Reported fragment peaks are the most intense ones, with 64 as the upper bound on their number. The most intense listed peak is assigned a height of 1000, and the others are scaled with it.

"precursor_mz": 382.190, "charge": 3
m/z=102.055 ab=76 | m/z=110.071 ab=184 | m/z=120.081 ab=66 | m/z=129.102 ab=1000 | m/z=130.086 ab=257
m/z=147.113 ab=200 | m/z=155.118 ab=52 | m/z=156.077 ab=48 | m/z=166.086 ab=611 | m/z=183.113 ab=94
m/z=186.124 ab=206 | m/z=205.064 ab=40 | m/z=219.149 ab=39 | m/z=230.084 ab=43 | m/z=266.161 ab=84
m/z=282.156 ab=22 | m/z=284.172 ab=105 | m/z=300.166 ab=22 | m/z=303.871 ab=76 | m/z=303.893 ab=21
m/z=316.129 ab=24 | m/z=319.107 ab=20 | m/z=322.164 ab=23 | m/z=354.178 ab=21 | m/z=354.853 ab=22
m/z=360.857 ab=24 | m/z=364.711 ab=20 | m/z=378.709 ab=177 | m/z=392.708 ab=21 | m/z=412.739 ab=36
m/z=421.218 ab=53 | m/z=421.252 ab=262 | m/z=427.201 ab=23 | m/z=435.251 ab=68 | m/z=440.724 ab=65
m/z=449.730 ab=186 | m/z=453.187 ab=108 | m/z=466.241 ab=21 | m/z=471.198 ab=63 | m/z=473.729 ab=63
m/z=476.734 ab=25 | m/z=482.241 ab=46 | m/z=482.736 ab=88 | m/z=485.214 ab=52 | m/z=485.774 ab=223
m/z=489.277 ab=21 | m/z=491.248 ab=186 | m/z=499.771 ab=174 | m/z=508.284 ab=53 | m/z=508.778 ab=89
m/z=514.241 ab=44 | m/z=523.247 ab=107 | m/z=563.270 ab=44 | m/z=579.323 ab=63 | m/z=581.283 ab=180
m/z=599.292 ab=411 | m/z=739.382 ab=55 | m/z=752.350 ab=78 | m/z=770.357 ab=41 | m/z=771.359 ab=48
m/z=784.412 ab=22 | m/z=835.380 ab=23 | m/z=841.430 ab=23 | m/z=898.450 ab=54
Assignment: VM[Oxidation]GGGKPW[Dioxidation]HK (0.90)
Modifications: oxidation on M2 and dioxidation on W8 | Elemental formula: C50H77N15O14S | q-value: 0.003 | Source protein: Cysteine and glycine-rich protein 3 (CSRP3, P50461) | Observed mass: 1143.548 Da
Peak identities: 147.113: y1 | 284.172: y2 | 599.292: y4 | 784.412: y6 | 392.708: y6(2+) | 841.430: y7 | 421.218: y7(2+) | 898.450: y8 | 449.730: y8(2+) | 523.247: y9(2+) | 322.164: b7(2+) | 129.102: y1-H2O | 130.086: y1-NH3 | 266.161: y2-H2O | 485.214: y3-NH3 | 581.283: y4-H2O | 491.248: y9-CH4SO(2+) | 183.113: b2-CH4SO | 354.178: b5-CH4SO | 579.323: b7-CH4SO | 360.857: precursor-CH4SO(3+) | 300.166: int. GGGK | 319.107: int. M[Oxidation]GGG | 453.187: int. PW[Dioxidation]H | 110.071: H immonium

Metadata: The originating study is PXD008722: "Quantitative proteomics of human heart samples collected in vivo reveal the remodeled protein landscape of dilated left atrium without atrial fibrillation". Species sampled: Homo sapiens. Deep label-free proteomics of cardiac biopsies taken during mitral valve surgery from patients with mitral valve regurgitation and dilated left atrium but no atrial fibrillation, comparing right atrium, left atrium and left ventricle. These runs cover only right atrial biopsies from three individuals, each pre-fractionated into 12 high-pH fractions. Sample conditions: material: right atrium biopsy; clinical group: mitral valve regurgitation; fraction: 10. For digestion, trypsin was used. Tandem mass spectra were obtained on Q Exactive by means of HCD fragmentation.